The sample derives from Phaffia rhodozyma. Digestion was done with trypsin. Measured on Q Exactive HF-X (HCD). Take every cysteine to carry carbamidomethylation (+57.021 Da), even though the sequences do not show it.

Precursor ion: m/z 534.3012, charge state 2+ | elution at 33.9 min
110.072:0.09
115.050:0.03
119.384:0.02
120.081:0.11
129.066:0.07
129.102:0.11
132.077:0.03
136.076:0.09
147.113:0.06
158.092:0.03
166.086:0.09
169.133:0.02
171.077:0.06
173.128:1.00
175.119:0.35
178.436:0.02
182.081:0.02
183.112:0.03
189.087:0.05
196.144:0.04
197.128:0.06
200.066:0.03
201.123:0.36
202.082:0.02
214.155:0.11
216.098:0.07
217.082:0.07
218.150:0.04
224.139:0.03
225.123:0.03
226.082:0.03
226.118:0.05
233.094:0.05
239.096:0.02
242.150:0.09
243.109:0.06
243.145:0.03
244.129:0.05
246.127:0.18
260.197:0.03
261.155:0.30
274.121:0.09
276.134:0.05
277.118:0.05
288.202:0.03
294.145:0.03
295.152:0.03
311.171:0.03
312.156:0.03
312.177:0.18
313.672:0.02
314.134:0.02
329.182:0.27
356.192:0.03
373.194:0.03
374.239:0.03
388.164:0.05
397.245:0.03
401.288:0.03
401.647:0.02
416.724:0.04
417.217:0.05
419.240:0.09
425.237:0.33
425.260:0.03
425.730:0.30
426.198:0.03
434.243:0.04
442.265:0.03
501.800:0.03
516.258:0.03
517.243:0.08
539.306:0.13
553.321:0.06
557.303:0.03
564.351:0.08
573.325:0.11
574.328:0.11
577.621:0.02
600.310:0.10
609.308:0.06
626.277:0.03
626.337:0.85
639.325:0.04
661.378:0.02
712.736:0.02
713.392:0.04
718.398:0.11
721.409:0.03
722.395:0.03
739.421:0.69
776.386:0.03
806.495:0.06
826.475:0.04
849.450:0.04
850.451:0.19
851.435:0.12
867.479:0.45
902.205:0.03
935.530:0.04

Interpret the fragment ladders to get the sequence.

Precursor m/z = 534.3012, charge = 2+, neutral mass = 1066.588 Da.

Starting from water plus a proton (19.018), the y series reads from the C-terminus:
y1 175.119: +156.101 = R
y2 312.177: +137.058 = H
y3 425.260: +113.083 = L/I
y4 539.306: +114.046 = N
y5 626.337: +87.031 = S
y6 739.421: +113.084 = L/I
y7 867.479: +128.058 = Q
How far from the last y ion to MH+? 200.12 = a gap that may be L/I + S, or T + V (this step gives no order)

Here is the b series, read from the N-terminus and starting from a proton (1.007):
b2 201.123: +200.116 = a gap that may be L/I + S, or T + V (this step gives no order)
b3 329.182: +128.059 = Q
b4 442.265: +113.083 = L/I

So far the sequence reads (200.116 Da)QLSNLHR, with masses in place of the unread parts. I and L are not distinguished.

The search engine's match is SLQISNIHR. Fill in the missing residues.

200.116: SL, 200.116 by calculation
Its calculated mass is 1066.588 Da, and the precursor gives 1066.588.

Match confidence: very strong, 99%
Annotation:
- 110.072: imm. H
- 158.092: y1-17
- 173.128: a2
- 175.119: y1
- 183.112: b2-18
- 201.123: b2
- 202.082: SN internal
- 214.155: LQ-28 internal
- 242.150: LQ internal
- 295.152: y2-17
- 311.171: b3-18
- 312.156: b3-17
- 312.177: y2
- 313.672: y5(2+)
- 329.182: b3
- 425.237: b4-17
- 425.260: y3
- 425.730: y7-17(2+)
- 434.243: y7(2+)
- 442.265: b4
- 539.306: y4
- 609.308: y5-17
- 626.337: y5
- 721.409: y6-18
- 722.395: y6-17
- 739.421: y6
- 850.451: y7-17
- 867.479: y7